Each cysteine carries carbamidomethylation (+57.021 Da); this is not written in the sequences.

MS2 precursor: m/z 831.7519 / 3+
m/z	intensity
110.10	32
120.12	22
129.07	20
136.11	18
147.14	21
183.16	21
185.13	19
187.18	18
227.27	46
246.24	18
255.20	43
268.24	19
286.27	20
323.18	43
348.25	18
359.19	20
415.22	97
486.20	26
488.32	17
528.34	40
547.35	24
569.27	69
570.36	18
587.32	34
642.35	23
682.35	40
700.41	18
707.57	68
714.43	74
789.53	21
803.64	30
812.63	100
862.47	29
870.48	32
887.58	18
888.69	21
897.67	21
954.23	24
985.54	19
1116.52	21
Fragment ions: H immonium 110.10, F immonium 120.12, y1-H2O 129.07, y1 147.14, a2 183.16, y2 246.24, b3 268.24, b4 415.22, b5 486.20, y5 528.34, b6-H2O 569.27, b6-H2O+i 570.36, b6 587.32, y6 642.35, b7-H2O 682.35, b7 700.41, y13^2 707.57, y7 789.53, y15-H2O^2 803.64, y15^2 812.63, b9 870.48, y17-H2O^2 888.69, y17^2 897.67, y18^2 954.23
ID: (-17.03)-QVGM(+15.99)ATLAVPIHSAEEAFNPNAVK
Confidence: 99%
PTMs: cyclisation to pyroglutamate on the N-terminus and oxidation on M4
Elemental formula: C110H173N29O35S
Theoretical neutral mass: 2492.2370 Da
Matched intensity: 65%
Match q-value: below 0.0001
Measured neutral mass: 2492.234 Da
Stretches of unproven order: Q1-G3, A8-V9, P10-I11, H12-A17, P20-A22

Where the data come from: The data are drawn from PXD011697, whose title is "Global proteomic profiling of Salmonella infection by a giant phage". Recorded for this sample: organism: Salmonella enterica serovar Typhimurium; material: cells; medium: M9CA medium with glucose. The protease here was trypsin. Measurements were performed with Orbitrap Fusion Lumos as the instrument. MS2 resolution: low (0.5 m/z tolerance).